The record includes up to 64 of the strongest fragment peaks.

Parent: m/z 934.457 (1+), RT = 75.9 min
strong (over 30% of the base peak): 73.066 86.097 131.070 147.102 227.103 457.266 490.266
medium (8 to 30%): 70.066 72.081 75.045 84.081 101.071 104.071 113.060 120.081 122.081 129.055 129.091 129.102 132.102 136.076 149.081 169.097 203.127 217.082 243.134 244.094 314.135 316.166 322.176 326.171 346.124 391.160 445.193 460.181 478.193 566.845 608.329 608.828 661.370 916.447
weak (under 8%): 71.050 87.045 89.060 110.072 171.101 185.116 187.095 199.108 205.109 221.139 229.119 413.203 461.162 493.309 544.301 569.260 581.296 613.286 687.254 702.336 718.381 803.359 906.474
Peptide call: SEEVPAFGV
Probability: 0.95
Alternative assignments: none in contention
Modified residues: none
Explained intensity: 27%
Bonds covered: 4 of 8
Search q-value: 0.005
Measured neutral mass: 933.450 Da
Order not shown by the fragments: S1-E2, P5-A6, F7-V9
Peak labels: 322.18 y(3); 490.27 y(5); 718.38 y(7); 217.08 b(2); 346.12 b(3); 445.19 b(4); 613.29 b(6); 916.45 prec-H2O; 316.17 int. PAF; 326.17 int. EVP; 70.07 immonium P; 72.08 immonium V; 120.08 immonium F

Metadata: This sample is of Homo sapiens origin. Sample details: strain: HMy2.C1R transfected with HLA-B*40:02; material: B lymphoblastoid cells; extract: HLA class I-bound peptides (W6/32 immunoaffinity, acid elution). The workflow contained no protease digestion step. The instrument was Q Exactive, and the fragmentation method was HCD.